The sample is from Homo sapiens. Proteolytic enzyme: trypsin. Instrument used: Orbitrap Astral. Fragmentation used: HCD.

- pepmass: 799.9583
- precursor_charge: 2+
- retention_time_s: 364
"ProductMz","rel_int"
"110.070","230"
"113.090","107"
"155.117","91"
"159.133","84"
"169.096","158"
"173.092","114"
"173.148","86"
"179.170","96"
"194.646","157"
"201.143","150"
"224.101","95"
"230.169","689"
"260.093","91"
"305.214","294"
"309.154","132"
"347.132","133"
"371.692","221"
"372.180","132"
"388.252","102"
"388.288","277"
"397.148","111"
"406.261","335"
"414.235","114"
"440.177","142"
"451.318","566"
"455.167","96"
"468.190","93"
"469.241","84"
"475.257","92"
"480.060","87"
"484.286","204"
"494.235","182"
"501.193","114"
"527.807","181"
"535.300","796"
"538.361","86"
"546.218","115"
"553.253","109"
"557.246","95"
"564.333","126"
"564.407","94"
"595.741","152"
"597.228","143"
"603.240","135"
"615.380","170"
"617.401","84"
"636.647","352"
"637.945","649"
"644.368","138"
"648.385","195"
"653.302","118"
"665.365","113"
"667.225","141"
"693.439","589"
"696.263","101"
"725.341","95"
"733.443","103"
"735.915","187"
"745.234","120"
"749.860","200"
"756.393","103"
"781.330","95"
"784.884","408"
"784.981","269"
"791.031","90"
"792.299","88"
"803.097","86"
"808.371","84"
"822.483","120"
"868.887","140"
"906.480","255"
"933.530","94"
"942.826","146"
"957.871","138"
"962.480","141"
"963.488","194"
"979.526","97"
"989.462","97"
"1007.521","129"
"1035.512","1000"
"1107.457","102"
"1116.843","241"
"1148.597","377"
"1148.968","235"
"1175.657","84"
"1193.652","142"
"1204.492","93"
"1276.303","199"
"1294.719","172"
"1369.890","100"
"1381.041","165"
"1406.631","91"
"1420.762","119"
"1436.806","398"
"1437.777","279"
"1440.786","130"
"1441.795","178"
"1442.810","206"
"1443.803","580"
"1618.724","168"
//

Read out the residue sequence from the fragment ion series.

Converting the precursor at m/z 799.9583 (2+) to neutral mass gives 1597.902 Da.

y series | from C-terminus | start H2O + H+ (19.018):
y1 451.318: +432.300 = K(+304.21)
y2 564.407: +113.089 = L/I
y3 693.439: +129.032 = E
y4 822.483: +129.044 = E
y? 1193.652: +371.169 = residues left unassigned
Gap between the last y ion and the whole peptide (MH+): 405.26 = T with the terminal +304.21

b ions in order from the N-terminus, measured from a proton (1.007):
b1 406.261: +405.254 = T with the terminal +304.21
b2 535.300: +129.039 = E
b3 648.385: +113.085 = L/I
b5 906.480: +258.095 = a gap consistent with E + E
b6 1035.512: +129.032 = E
b7 1148.597: +113.085 = L/I
Subtract the last b ion from the whole peptide (MH+, less water): 432.30 = K(+304.21)

Joining the ladders at b 648.385 and y 822.483: 129.05 = E

The peptide (tmtpro)-TEIEEELK(tmtpro) is the match, with a theoretical mass of 1597.906 Da. The mass differences alone cannot distinguish L from I.

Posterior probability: 99%
Ion assignments:
1035.512,b6
535.300,b2
693.439,y3
451.318,y1
1148.597,b7
406.261,b1
305.214,cleaved tag
906.480,b5
648.385,b3
1193.652,y7
1007.521,a6
822.483,y4
564.407,y2
933.530,y5-H2O
1175.657,y7-H2O